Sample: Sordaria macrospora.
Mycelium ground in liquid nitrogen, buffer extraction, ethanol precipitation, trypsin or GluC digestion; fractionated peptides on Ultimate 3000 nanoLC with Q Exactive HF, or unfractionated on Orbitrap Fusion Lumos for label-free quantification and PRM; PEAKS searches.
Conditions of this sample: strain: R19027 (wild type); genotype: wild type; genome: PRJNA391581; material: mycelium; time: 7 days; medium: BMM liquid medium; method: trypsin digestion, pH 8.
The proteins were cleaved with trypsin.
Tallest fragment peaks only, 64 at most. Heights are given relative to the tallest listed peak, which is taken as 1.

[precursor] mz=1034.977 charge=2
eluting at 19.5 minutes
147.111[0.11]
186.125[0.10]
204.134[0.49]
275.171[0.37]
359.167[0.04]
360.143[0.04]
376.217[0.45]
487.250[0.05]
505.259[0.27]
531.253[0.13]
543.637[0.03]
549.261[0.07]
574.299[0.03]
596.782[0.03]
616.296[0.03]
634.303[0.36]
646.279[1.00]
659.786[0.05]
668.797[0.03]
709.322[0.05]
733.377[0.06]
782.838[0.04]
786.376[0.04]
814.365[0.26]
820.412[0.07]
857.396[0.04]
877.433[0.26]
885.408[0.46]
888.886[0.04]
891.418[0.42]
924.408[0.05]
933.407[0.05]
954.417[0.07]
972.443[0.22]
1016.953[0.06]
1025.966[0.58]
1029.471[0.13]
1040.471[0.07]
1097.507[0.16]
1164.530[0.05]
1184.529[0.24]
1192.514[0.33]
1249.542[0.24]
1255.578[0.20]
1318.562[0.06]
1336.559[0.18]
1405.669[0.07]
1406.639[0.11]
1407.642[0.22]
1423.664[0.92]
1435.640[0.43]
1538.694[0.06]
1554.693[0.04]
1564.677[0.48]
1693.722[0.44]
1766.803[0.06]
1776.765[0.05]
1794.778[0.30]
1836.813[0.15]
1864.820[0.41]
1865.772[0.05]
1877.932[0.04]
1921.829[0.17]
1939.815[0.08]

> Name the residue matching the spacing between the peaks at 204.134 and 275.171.
They sit 71.037 apart, and that matches alanine (A) (residue mass 71.037).

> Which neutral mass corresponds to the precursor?
The neutral mass is 2067.939 Da, from (m/z − 1.00728) × 2.

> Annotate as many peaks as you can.
  147.111 y1
  204.134 y2
  275.171 y3
  376.217 y4
  505.259 y5
  634.303 y6
  733.377 y7
  820.412 y8
  877.433 y9
  1040.471 y10
  1097.507 y11
  549.261 y11^2+
  1184.529 y12
  1255.578 y13
  1423.664 y15
  1538.694 y16
  891.418 y18^2+
  531.253 b5
  646.279 b6
  814.365 b8
  885.408 b9
  972.443 b10
  1029.471 b11
  1192.514 b12
  1249.542 b13
  1336.559 b14
  668.797 b14^2+
  1435.640 b15
  1564.677 b16
  782.838 b16^2+
  1693.722 b17
  1794.778 b18
  933.407 b19^2+
  186.125 y2-18
  487.250 y5-18
  616.296 y6-18
  1405.669 y15-18
  1406.639 y15-17
  954.417 b10-18
  1318.562 b14-18
  659.786 b14-18^2+
  709.322 b15-18^2+
  1776.765 b18-18
  888.886 b18-18^2+
  924.408 b19-18^2+
  786.376 a8
  1164.530 a12
  1407.642 a15
  1025.966 precursor-18^2+
  359.167 int(SRD)

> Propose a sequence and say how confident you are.
1. ASESRDPAASGYGSVEETAGK | secure, 99%

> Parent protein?
Uncharacterized protein (SMACR_03041, A0A8S8ZVW5), residues 67 to 87.

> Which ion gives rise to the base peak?
The ion b6 gives the peak at m/z 646.279; it corresponds to the first 6 residues (ASESRD), charge 1+.

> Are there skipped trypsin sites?
Yes, 1; the enzyme did not cut after R5.